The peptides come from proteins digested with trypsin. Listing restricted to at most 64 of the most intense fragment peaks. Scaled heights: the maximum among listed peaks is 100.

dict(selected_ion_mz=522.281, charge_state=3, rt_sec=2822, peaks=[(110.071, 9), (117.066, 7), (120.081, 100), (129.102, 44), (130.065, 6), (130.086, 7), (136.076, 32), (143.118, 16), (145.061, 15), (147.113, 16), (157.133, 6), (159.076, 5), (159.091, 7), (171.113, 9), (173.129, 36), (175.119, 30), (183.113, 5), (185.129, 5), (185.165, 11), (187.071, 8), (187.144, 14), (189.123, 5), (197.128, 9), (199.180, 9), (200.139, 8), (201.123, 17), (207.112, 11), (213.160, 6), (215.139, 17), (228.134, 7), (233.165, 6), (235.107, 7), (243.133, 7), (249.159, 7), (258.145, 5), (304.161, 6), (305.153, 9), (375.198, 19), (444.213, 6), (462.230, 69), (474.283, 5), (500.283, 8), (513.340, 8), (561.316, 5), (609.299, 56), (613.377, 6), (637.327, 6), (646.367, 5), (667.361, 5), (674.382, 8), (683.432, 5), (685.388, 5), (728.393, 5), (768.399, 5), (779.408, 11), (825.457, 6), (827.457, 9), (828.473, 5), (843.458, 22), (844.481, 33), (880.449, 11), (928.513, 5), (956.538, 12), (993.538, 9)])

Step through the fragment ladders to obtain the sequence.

A neutral mass of 1563.821 Da follows from the precursor at m/z 522.281 with charge 3+.

Starting from water plus a proton (19.018), the y series reads from the C-terminus:
y1 175.119: +156.101 = R
y2 304.161: +129.042 = E
y3 375.198: +71.037 = A
y4 462.230: +87.032 = S
y5 609.299: +147.069 = F
y7 779.408: +170.109 = a gap (could be A + V, or G + L/I, in either order)
y8 880.449: +101.041 = T
y9 993.538: +113.089 = L/I
Gap from the last y ion to MH+: 571.29 = a gap, not read here

b series (read from the N-terminus; start 1.007, a proton):
b2 145.061: +144.054 = a gap (could be G + S, in either order)
b 444.213: +299.152 = a gap (could be L/I + W, in either order)
b 685.388: +241.175 = a gap (could be K + L/I, in either order)
b 843.458: +158.070 = a gap (could be A + S, or G + T, in either order)
b 956.538: +113.080 = L/I

Given the precursor mass, the b ion at 444.213 and the y ion at 993.538 break bonds that are 128.08 apart: K
Given the precursor mass, the b ion at 843.458 and the y ion at 779.408 break bonds that are 57.03 apart: G

From these steps alone: (144.054 Da)(299.152 Da)KLTGLFSAER. L stands for leucine or isoleucine, which have the same mass.

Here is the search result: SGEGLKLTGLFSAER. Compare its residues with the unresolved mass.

- SG: calculated 144.053, observed 144.054
- EGL: calculated 299.148, observed 299.152
Whole peptide: calculated 1563.826 Da, measured 1563.821.

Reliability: almost certain
Peak identities: 175.12 is y1, 304.16 is y2, 375.20 is y3, 462.23 is y4, 609.30 is y5, 305.15 is y5(2+), 779.41 is y7, 880.45 is y8, 993.54 is y9, 561.32 is y10(2+), 646.37 is y12(2+), 145.06 is b2, 444.21 is b5, 685.39 is b7, 843.46 is b9, 956.54 is b10, 117.07 is a2, 143.12 is int GL-28, 159.08 is int TG, 171.11 is int GL, 187.07 is int GE, 187.14 is int LT-28, 197.13 is int LT-18, 207.11 is int FS-28, 215.14 is int LT, 235.11 is int FS, 120.08 is immonium F